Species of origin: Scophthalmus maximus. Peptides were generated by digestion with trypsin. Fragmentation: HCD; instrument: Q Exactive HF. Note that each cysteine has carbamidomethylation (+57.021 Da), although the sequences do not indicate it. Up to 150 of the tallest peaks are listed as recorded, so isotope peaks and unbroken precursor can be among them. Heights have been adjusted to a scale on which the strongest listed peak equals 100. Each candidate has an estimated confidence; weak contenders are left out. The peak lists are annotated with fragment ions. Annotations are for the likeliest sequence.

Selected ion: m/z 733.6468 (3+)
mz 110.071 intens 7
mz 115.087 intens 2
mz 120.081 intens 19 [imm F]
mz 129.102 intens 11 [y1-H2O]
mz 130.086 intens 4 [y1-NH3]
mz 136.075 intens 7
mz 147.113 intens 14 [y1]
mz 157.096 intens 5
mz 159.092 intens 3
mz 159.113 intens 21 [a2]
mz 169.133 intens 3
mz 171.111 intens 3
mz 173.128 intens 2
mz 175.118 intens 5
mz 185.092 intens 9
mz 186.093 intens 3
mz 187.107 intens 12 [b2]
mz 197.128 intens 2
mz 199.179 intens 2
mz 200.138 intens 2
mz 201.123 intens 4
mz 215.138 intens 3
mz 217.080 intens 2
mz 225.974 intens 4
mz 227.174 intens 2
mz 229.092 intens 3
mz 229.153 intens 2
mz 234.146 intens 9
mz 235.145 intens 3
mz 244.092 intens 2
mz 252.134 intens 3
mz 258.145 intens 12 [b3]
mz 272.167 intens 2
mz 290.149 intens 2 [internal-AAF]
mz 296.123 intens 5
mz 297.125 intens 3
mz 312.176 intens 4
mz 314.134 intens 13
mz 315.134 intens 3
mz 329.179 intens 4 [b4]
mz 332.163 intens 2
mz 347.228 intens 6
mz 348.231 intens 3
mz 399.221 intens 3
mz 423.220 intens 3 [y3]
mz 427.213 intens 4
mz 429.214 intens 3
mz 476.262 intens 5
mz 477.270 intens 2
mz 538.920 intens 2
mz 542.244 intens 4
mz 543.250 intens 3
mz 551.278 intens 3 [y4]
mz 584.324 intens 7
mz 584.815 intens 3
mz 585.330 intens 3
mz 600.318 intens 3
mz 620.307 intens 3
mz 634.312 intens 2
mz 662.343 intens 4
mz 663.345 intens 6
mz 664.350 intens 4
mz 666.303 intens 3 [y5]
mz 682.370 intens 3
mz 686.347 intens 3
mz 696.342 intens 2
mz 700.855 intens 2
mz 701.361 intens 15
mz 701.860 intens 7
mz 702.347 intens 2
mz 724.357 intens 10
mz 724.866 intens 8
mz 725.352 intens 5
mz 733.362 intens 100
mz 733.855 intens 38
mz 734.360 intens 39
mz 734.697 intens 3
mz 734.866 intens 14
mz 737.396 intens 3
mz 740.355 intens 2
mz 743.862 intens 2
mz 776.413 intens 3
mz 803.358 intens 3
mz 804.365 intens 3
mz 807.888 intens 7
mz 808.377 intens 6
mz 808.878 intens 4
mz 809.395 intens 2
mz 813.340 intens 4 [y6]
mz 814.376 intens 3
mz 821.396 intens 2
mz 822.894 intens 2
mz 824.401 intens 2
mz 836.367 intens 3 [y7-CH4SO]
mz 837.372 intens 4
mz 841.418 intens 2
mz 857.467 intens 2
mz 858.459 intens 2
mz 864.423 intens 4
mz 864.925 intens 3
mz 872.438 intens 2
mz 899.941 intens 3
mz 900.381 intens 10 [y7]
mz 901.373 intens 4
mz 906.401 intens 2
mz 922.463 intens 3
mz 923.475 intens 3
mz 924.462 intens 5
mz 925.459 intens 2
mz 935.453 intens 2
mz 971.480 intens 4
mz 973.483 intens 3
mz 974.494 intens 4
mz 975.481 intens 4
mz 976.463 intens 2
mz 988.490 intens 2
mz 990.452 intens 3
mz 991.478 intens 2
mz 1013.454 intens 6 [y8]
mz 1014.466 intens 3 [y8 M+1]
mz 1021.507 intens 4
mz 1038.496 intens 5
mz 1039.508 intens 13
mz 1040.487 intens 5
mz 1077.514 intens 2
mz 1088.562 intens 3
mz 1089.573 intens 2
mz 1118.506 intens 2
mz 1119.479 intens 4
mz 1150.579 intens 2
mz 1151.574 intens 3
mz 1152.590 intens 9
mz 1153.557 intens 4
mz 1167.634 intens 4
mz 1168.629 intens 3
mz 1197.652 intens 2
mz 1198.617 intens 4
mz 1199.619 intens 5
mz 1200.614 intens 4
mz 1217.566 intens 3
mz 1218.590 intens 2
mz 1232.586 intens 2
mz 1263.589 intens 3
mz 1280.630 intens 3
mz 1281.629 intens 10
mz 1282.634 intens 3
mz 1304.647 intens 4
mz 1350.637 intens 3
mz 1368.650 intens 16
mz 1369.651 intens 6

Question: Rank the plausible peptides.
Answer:
1. SVAAFFDEDGM(ox)LSM(ox)DQFEK | 99%
Probably co-isolated: FVRGEAAVSEIDM(ox)IWELSK, charge 3, m/z 732.70; its peaks: y3 347.228, y5 662.343, y7 922.463, y9 1150.579